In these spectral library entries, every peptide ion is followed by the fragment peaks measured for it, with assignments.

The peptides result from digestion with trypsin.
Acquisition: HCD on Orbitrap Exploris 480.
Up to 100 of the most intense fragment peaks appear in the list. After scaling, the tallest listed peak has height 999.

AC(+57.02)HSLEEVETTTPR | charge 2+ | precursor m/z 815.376
110.0710 | 194 "H immonium"
121.4490 | 30
129.1019 | 51
157.0960 | 31
159.0760 | 43
175.1184 | 27 "y1"
185.0912 | 35
215.0477 | 20
225.0974 | 67
232.0744 | 34 "b2"
240.1334 | 104
242.1113 | 24
255.1437 | 23 "y2-NH3"
260.1132 | 50
272.1707 | 58 "y2"
278.1238 | 51
298.0965 | 20
313.1497 | 38
351.1218 | 21 "b3-H2O"
360.2341 | 119
369.1327 | 165 "b3"
373.2191 | 35 "y3"
438.1541 | 33 "b4-H2O"
456.1647 | 119 "b4"
459.2546 | 19
474.2646 | 23 "y4"
532.2827 | 69
541.2529 | 19 "a5"
551.2377 | 65 "b5-H2O"
569.2483 | 60 "b5"
575.3135 | 71 "y5"
647.3063 | 19
648.3102 | 27
667.3295 | 27
667.6600 | 48
690.8388 | 119 "y12-H2O(2+)"
696.3382 | 37
696.6705 | 75
697.0042 | 35
698.2903 | 71 "b6"
699.8452 | 418 "y12(2+)"
704.3549 | 98 "y6"
717.0131 | 20
717.3453 | 19
722.6854 | 29
723.0175 | 85
723.3511 | 58
728.3588 | 59
728.6888 | 300
729.0217 | 999
729.3553 | 555
748.8826 | 24
749.3837 | 35
762.0445 | 73
762.3718 | 48
770.8566 | 24 "y13-H2O(2+)"
779.8595 | 64 "y13(2+)"
793.3642 | 21
797.3616 | 29
797.8619 | 63
803.4244 | 96 "y7"
806.3731 | 188 "parent-H2O(2+)"
827.3347 | 61 "b7"
841.9164 | 25
842.4158 | 54
892.4446 | 19
892.9423 | 48
893.4410 | 60
912.9122 | 26
913.4139 | 40
926.4019 | 46 "b8"
927.4237 | 25
932.4658 | 138 "y8"
935.9569 | 41
936.4564 | 94
936.9570 | 135
971.9755 | 29
972.4766 | 48
1000.4865 | 72
1000.9869 | 134
1018.4804 | 20
1035.4972 | 29
1043.5143 | 36
1044.0120 | 90
1044.5027 | 214
1055.4440 | 33 "b9"
1061.5087 | 249 "y9"
1083.5394 | 33
1084.0256 | 98
1084.5139 | 76
1092.0603 | 43
1092.5487 | 213
1093.0306 | 668
1093.5192 | 362
1094.0063 | 100
1174.5927 | 213 "y10"
1243.6115 | 29 "y11-H2O"
1261.6245 | 345 "y11"
1398.6840 | 81 "y12"
1653.7620 | 22
Reliability: 99%

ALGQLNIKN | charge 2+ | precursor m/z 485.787
101.0710 | 53 "Q immonium"
102.0549 | 37
104.0525 | 32
110.0712 | 60
113.0715 | 22
120.0807 | 110
129.1021 | 425
130.0866 | 64
133.0608 | 136 "y1"
136.0754 | 159
141.0658 | 99
141.1026 | 41
145.0968 | 27
147.1126 | 126
153.0657 | 26
154.0505 | 21
157.1332 | 999 "a2"
158.0922 | 154
159.0761 | 43
169.0608 | 32
169.0970 | 170
169.1339 | 26
171.0760 | 28
171.1124 | 64
171.1491 | 23
175.1188 | 63
182.0450 | 23
185.1282 | 323 "b2"
185.1629 | 25
186.0872 | 168
187.0714 | 27
197.1289 | 23
199.1082 | 30
200.1395 | 43
201.1231 | 30
204.1339 | 114
207.1122 | 36
215.1396 | 25
227.1030 | 58
228.1345 | 111
231.1127 | 26
233.1324 | 34
234.1444 | 37
235.1073 | 21
240.0963 | 26
242.1499 | 54 "b3"
242.1864 | 65
244.1293 | 43 "y2-NH3"
249.1593 | 47
254.1509 | 30
259.1765 | 39
261.1557 | 241 "y2"
263.0692 | 30
282.1800 | 93
299.1714 | 99 "int LGQ"
317.2173 | 116
334.1054 | 26
339.2047 | 42
341.2199 | 38 "int LNI"
356.2124 | 41
370.2091 | 28 "b4"
374.2408 | 50 "y3"
388.2553 | 44
392.2331 | 54
392.7352 | 194
396.1891 | 40
413.2105 | 75
423.2271 | 31
444.2825 | 72
458.2328 | 27
467.2939 | 26
481.2755 | 26
488.2848 | 80 "y4"
498.3058 | 49
504.7562 | 38
509.2721 | 79
516.3086 | 32
526.2990 | 82
532.2845 | 25
557.3711 | 21
558.3675 | 26
561.2997 | 29
601.3682 | 128 "y5"
610.3216 | 22
631.3450 | 39
637.3692 | 28
645.3666 | 39
687.4097 | 26
712.3968 | 30 "y6-NH3"
729.4303 | 32 "y6"
738.4041 | 35
754.4393 | 25
760.3494 | 25
769.4165 | 111 "y7-NH3"
772.4437 | 26
774.4200 | 52
784.4651 | 92
786.4454 | 565 "y7"
845.4478 | 90
1008.5168 | 43
Reliability: 99%

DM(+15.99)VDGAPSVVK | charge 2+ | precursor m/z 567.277
101.0711 | 37
102.0546 | 44
110.0712 | 114
120.0805 | 214
129.1021 | 512 "y1-H2O"
130.0860 | 114 "y1-NH3"
136.0756 | 125
147.1125 | 243 "y1"
154.0500 | 36
155.1177 | 40
157.0604 | 29
157.1333 | 205
164.0338 | 29
171.0762 | 190
174.0875 | 31
175.1183 | 45
176.0379 | 45
176.1071 | 29
181.0614 | 36
182.0444 | 856
183.1132 | 30
183.1487 | 77
185.1284 | 70
185.1640 | 50
196.1083 | 35
197.1279 | 46
199.0710 | 153 "b2-CH4SO"
200.1393 | 66
201.1227 | 36
202.0824 | 78
211.1440 | 40
212.1017 | 38
215.1385 | 124
219.1159 | 113
221.0586 | 47
221.1297 | 38
225.1232 | 32
228.1338 | 61
228.1696 | 34 "y2-H2O"
229.1177 | 32
234.1453 | 57
235.1096 | 29
243.1330 | 94
246.0426 | 261
246.1809 | 105 "y2"
247.1113 | 41
252.1335 | 29
261.1561 | 36
263.0692 | 999 "b2"
263.0966 | 35
266.1505 | 39 "int PSV-H2O"
270.1448 | 44
284.1597 | 48 "int PSV"
298.1392 | 66 "b3-CH4SO"
300.1538 | 46
315.1664 | 30
343.1583 | 35 "int VDGA"
343.2344 | 33
362.1381 | 95 "b3"
370.7179 | 32
383.2286 | 68 "int PSVV"
402.6959 | 35
411.2103 | 210
413.1674 | 30 "b4-CH4SO"
446.2239 | 65
458.7427 | 45
466.7559 | 37
509.2340 | 59
517.7582 | 36
526.2750 | 56
527.2383 | 41
529.3339 | 369 "y5"
535.2789 | 176 "parent-CH4SO(2+)"
541.2297 | 30
591.3115 | 50
600.3760 | 43 "y6"
608.2997 | 37
609.2945 | 41
610.3193 | 53
626.3135 | 60
657.3926 | 359 "y7"
689.3547 | 36
722.3695 | 72
724.3636 | 71
736.8620 | 46
740.4317 | 86
745.8513 | 53
754.4097 | 37 "y8-H2O"
772.4181 | 844 "y8"
777.8515 | 59
821.4207 | 296
853.4810 | 34 "y9-H2O"
871.4874 | 758 "y9"
876.4468 | 80
886.3919 | 52
887.4064 | 31
892.4521 | 82
895.4271 | 32
905.4780 | 29
932.5104 | 36
Reliability: 99%

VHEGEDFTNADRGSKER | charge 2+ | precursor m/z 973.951
107.2175 | 22
107.2727 | 42
107.3281 | 39
107.3832 | 15
108.2082 | 24
108.2183 | 448
108.2635 | 37
108.2737 | 639
108.3193 | 17
108.3292 | 310
108.3848 | 41
110.0711 | 39 "H immonium"
112.0866 | 15 "R-NH3 immonium"
121.5415 | 14
121.5537 | 13
127.0385 | 15
129.1019 | 17
156.0765 | 13
157.1081 | 27 "y1-H2O"
159.6270 | 22
159.6598 | 31
159.6932 | 17
166.0604 | 39
175.1185 | 300 "y1"
209.1387 | 14 "a2"
220.1086 | 31
237.1339 | 128 "b2"
243.4985 | 13
243.5940 | 12
243.6219 | 13
304.1602 | 22 "y2"
366.1757 | 74 "b3"
432.2556 | 12 "y3"
552.2394 | 43 "b5"
568.1969 | 14
576.3096 | 84 "y5"
577.3060 | 19
640.8190 | 223 "y11(2+)"
667.1242 | 14
667.2675 | 246 "b6"
698.3347 | 54 "y12(2+)"
698.8345 | 63 "y12(2+) iso1"
715.3853 | 39 "y6-NH3"
732.4094 | 300 "y6"
782.3585 | 15 "y14-H2O(2+)"
791.3640 | 225 "y14(2+)"
791.8649 | 243 "y14(2+) iso1"
814.3490 | 24
846.8868 | 13 "y15-H2O(2+)"
847.3889 | 30
847.8719 | 22
855.8888 | 59 "y15(2+)"
886.8957 | 16 "b16(2+)"
894.3923 | 15
895.9050 | 26
896.3958 | 28
915.3917 | 13 "b8"
915.9028 | 27 "y16-NH3(2+)"
918.4756 | 51 "y8"
924.4174 | 43 "y16(2+)"
924.9072 | 45
934.9289 | 13
935.4232 | 18
942.9336 | 14
943.4373 | 21
943.9326 | 98
947.9226 | 14
950.9465 | 14
951.9459 | 62
952.4396 | 79
952.7115 | 12
952.9282 | 70
955.9381 | 26
956.4321 | 94
957.1626 | 12
959.9570 | 12
964.9465 | 410 "parent-H2O(2+)"
965.4418 | 999 "parent-NH3(2+)"
965.7568 | 21
1029.4369 | 16 "b9"
1030.4150 | 42
1100.4565 | 14 "b10"
1117.4994 | 13
1134.5488 | 16
1215.4889 | 196 "b11"
1262.6140 | 24 "y11-H2O"
1263.6221 | 42
1280.6323 | 138 "y11"
1371.6000 | 26 "b12"
1372.6018 | 27 "b12 iso1"
1378.6523 | 18
1395.6804 | 14
1396.6716 | 18
1410.2184 | 13
1564.6926 | 20 "y14-NH3"
1644.7310 | 16
1693.7444 | 17 "y15-NH3"
1694.7478 | 22 "y15-NH3 iso1"
1772.7979 | 89 "b16"
1790.7681 | 25
Reliability: 99%

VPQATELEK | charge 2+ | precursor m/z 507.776
101.0707 | 33 "Q immonium"
102.0548 | 43 "E immonium"
110.0722 | 13
115.0864 | 24
120.0817 | 11
129.1020 | 105 "y1-H2O"
130.0861 | 51 "y1-NH3"
136.0753 | 18
143.1176 | 169
147.1125 | 116 "y1"
155.0809 | 17 "int AT-H2O"
157.1328 | 17
169.1331 | 93 "a2"
171.1125 | 63
173.0914 | 33 "int AT"
175.1187 | 19
185.1294 | 12
185.1643 | 15
187.0725 | 11
197.1281 | 60 "b2"
198.1227 | 25 "int PQ-CO"
201.0868 | 31
215.1400 | 12
218.1499 | 17
226.1183 | 88 "int PQ"
233.1312 | 57
240.1350 | 12
245.0782 | 11
258.1449 | 16 "y2-H2O"
261.1260 | 19
276.1557 | 24 "y2"
297.1544 | 25 "int PQA"
316.1131 | 28
325.1884 | 11 "b3"
376.1527 | 15
389.2384 | 28 "y3"
400.7104 | 36 "y7-H2O(2+)"
409.7184 | 14 "y7(2+)"
425.2166 | 18
427.2268 | 13
439.7422 | 14
444.2195 | 57
449.2343 | 22 "y8-H2O(2+)"
449.7292 | 114 "y8-NH3(2+)"
458.2420 | 999 "y8(2+)"
476.2674 | 35
482.2423 | 12
498.2363 | 22
499.2567 | 14
517.7659 | 15
518.2759 | 15 "y4"
527.2479 | 18 "int PQATE"
539.2521 | 24
541.3086 | 28
574.7739 | 15
575.2744 | 37
617.3611 | 15
619.3295 | 46 "y5"
626.3062 | 11
630.7886 | 14
639.7960 | 19
640.3589 | 20
650.2881 | 15
668.2986 | 37
672.3392 | 11
675.3129 | 41
690.3656 | 187 "y6"
723.2856 | 29
741.3002 | 10
754.3832 | 22
755.4020 | 82
769.3748 | 23
800.4188 | 19 "y7-H2O"
801.3898 | 70 "y7-NH3"
802.3766 | 15
818.4244 | 186 "y7"
861.4377 | 16
862.4399 | 24
868.4789 | 19
878.4731 | 24
915.4769 | 96 "y8"
962.4692 | 15
963.4809 | 26
Reliability: 99%

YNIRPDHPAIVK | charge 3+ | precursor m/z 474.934
101.0707 | 31
102.0548 | 37
104.0527 | 31
110.0711 | 274 "H immonium"
119.0492 | 43
120.0807 | 46
129.1021 | 369 "y1-H2O"
130.0862 | 264 "y1-NH3"
136.0755 | 999 "Y immonium"
141.1024 | 50 "int PA-CO"
147.0439 | 48
147.1126 | 345 "y1"
169.0970 | 151 "int PA"
169.1337 | 49
175.1189 | 88
185.1293 | 27 "int AI"
185.1645 | 249 "int IV-CO"
197.1285 | 32
200.1390 | 23
213.1596 | 69 "int IV"
215.1388 | 172
226.1543 | 25
233.0922 | 51
233.1315 | 124
234.1395 | 23
243.1337 | 111
244.1652 | 167
246.1807 | 84 "y2"
249.0949 | 40
260.1964 | 91
261.0890 | 30 "b2-NH3"
261.1250 | 28
264.1809 | 249 "y5(2+)"
278.1132 | 62 "b2"
282.1811 | 125 "int PAI"
310.1757 | 40
332.1269 | 23
350.1388 | 37
353.2550 | 33
359.2646 | 38 "y3"
362.1801 | 56
381.2507 | 38 "int PAIV"
394.2145 | 44
424.2345 | 39
426.2128 | 28
430.3034 | 57 "y4"
434.7244 | 208
437.2406 | 30
439.7157 | 22 "b7-H2O(2+)"
440.2140 | 26
442.7455 | 58
445.2138 | 26
448.7206 | 139 "b7(2+)"
451.2350 | 73
458.2404 | 29
460.2478 | 28
461.1672 | 26
465.7492 | 24
468.9285 | 29 "parent-H2O(3+)"
469.2598 | 85 "parent-NH3(3+)"
497.2499 | 55 "b8(2+)"
507.7763 | 74
508.2843 | 41 "y9-NH3(2+)"
513.2585 | 31
518.7700 | 76
523.7617 | 28 "b9-H2O(2+)"
524.2621 | 47
527.3544 | 197 "y5"
532.7668 | 330 "b9(2+)"
542.2606 | 26
557.3113 | 35
568.2635 | 35
573.3477 | 132 "y10(2+)"
574.3388 | 29
575.3159 | 83
580.8048 | 27
589.3082 | 154 "b10(2+)"
596.3148 | 55
608.3063 | 57
630.3632 | 267 "y11(2+)"
635.8516 | 61
642.3839 | 36
664.4216 | 28
671.3314 | 25
681.3510 | 37
688.3630 | 113
706.3802 | 174
719.3373 | 27
731.4082 | 36
733.3831 | 53
737.3500 | 258
759.3785 | 229 "b6"
801.4564 | 24
811.4296 | 23
817.4217 | 27
818.4344 | 52
835.4179 | 119
850.4370 | 43
878.4209 | 29 "b7-H2O"
896.4353 | 243 "b7"
Reliability: 99%